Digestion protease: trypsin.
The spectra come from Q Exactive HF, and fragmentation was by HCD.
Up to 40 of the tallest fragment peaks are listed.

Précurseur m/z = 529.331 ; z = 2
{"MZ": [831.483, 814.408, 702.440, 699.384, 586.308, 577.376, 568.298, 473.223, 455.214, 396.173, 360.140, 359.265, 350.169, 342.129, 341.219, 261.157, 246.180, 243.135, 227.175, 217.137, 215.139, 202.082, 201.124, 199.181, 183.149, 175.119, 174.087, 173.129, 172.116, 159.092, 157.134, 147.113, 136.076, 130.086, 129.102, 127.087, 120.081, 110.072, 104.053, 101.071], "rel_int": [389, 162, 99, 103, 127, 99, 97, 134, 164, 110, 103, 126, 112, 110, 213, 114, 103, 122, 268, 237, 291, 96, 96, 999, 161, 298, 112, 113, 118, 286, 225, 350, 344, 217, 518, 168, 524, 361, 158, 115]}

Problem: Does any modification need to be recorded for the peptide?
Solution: Negative.

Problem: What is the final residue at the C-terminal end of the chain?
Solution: Lysine (K).

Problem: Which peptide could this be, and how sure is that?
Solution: IIEETLLVK
Conf.: high

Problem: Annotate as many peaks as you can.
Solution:
147.113 → y1
246.180 → y2
359.265 → y3
702.440 → y6
831.483 → y7
227.175 → b2
586.308 → b5
129.102 → y1-18
130.086 → y1-17
568.298 → b5-18
199.181 → a2
342.129 → int EET-18
360.140 → int EET
473.223 → int IEET

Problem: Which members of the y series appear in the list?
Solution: y1, y2, y3, y6 and y7.

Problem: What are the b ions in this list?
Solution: b2 and b5.

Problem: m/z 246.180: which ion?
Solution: The annotation at m/z 246.180 is y2, which stands for the last 2 residues (VK), charge 1+.

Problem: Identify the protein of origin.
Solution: Actin-related protein 2/3 complex subunit 2 (Arpc2, Q9VIM5), residues 10 to 18.